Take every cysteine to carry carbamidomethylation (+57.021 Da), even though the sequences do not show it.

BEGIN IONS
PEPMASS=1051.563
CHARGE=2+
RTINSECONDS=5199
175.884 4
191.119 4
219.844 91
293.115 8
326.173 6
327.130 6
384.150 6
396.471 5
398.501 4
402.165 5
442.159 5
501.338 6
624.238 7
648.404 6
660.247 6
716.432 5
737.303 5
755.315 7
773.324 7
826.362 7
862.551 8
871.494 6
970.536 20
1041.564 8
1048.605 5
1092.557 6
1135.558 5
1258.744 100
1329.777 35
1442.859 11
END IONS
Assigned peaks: 501.338 [y4], 648.404 [y5], 862.551 [y7], 1048.605 [y9], 1258.744 [y11], 1329.777 [y12], 1442.859 [y13], 402.165 [b5], 660.247 [b7], 773.324 [b8], 384.150 [b5-H2O], 755.315 [b8-H2O], 826.362 [b9-H2O]
Suggested sequence: ADGGTEELAPLADLTFLLQK
Conf.: 0.90
Elemental formula: C94H152N22O32 | Monoisotopic mass: 2101.0943 Da | Matched intensity: 52% | Source protein: Probable alpha-aspartyl dipeptidase (CG2200, Q9VYH3) | Organism: Drosophila melanogaster

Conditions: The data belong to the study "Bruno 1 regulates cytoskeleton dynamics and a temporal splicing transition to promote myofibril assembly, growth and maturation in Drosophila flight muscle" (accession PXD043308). Biological source: Drosophila melanogaster. Conditions of this sample: material: flight muscle. Enzymatic digestion was performed using trypsin. The mass spectrometer used was Q Exactive HF, with HCD as the fragmentation method.